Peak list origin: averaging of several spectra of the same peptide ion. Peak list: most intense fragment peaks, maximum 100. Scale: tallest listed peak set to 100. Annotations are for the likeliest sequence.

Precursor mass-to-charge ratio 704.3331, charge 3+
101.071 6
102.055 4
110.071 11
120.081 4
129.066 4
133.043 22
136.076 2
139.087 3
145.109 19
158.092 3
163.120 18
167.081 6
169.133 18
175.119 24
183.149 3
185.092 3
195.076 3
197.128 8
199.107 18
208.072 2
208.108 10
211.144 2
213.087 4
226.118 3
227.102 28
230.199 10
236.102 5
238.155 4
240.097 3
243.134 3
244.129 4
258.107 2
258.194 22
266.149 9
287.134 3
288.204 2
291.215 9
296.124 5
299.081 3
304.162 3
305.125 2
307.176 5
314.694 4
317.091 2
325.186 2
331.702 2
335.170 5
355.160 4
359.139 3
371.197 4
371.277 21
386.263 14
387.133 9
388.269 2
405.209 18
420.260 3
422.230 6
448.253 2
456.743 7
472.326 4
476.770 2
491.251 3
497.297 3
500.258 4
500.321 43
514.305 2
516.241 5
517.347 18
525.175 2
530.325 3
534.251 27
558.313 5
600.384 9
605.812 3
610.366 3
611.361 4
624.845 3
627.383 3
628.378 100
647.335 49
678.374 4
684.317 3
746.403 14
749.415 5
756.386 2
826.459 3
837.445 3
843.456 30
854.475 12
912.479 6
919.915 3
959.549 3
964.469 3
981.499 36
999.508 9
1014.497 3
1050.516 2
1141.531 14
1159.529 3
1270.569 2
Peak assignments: 175.119 y1, 304.162 y2, 405.209 y3, 534.251 y4, 647.335 y5, 746.403 y6, 843.456 y7, 422.230 y7(2+), 258.194 b1, 371.277 b2, 500.321 b3, 628.378 b4, 854.475 b6, 1014.497 b7, 158.092 y1-NH3, 287.134 y2-NH3, 516.241 y4-H2O, 912.479 y8-H3PO4, 456.743 y8-H3PO4(2+), 999.508 y9-H3PO4, 500.258 y9-H3PO4(2+), 610.366 b4-H2O, 837.445 b6-NH3, 230.199 a1, 472.326 a3, 600.384 a4, 169.133 int PV-CO, 197.128 int PV, 199.107 int PE-CO, 226.118 int QP, 227.102 int PE, 240.097 int EQ-H2O, 243.134 int IE, 258.107 int EQ, 355.160 int EQP, 371.197 int IEQ, 387.133 int PEC(+57.02), 101.071 immonium Q, 102.055 immonium E, 133.043 immonium C(cam), 145.109 tag ion
Peptide call: (+144.10)-IIEQPEC(+57.02)SS(+79.97)PVIETER, 0.98
Mods: an iTRAQ 4-plex tag on the N-terminus, carbamidomethylation on C7 and phosphorylation on S9
Elemental formula: C83[13C]3H144N22[15N]O34PS
Bond coverage: 13 of 15
Species: Mus musculus

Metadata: Origin (species): Mus musculus. MS2 fragmentation method: HCD.